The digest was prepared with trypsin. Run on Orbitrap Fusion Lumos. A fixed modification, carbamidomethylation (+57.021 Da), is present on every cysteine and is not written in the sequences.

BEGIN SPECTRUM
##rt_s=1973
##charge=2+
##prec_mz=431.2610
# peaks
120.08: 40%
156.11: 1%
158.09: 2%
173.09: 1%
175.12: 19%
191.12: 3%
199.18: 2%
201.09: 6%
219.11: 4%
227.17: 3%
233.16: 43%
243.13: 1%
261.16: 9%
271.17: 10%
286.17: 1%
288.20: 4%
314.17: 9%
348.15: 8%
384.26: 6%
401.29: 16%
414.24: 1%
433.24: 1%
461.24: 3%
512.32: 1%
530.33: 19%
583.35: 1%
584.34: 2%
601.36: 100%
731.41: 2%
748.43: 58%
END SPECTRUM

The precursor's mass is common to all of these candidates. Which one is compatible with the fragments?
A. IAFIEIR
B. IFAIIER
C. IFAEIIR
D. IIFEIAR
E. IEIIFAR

C

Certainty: secure, 99%
Fragment annotation: 601.36 -> y5 | 748.43 -> y6 | 233.16 -> a2 | 120.08 -> Imm-F | 530.33 -> y4 | 175.12 -> y1 | 401.29 -> y3 | 271.17 -> y2-NH3 | 261.16 -> b2 | 314.17 -> internal AEI | 348.15 -> internal FAE | 201.09 -> internal AE | 384.26 -> y3-NH3 | 288.20 -> y2 | 219.11 -> internal FA | 191.12 -> internal FA-CO | 461.24 -> b4 | 227.17 -> internal II | 158.09 -> y1-NH3 | 731.41 -> y6-NH3 | 199.18 -> internal II-CO | 584.34 -> y5-NH3 | 433.24 -> a4 | 583.35 -> y5-H2O | 512.32 -> y4-H2O | 173.09 -> internal AE-CO | 243.13 -> internal EI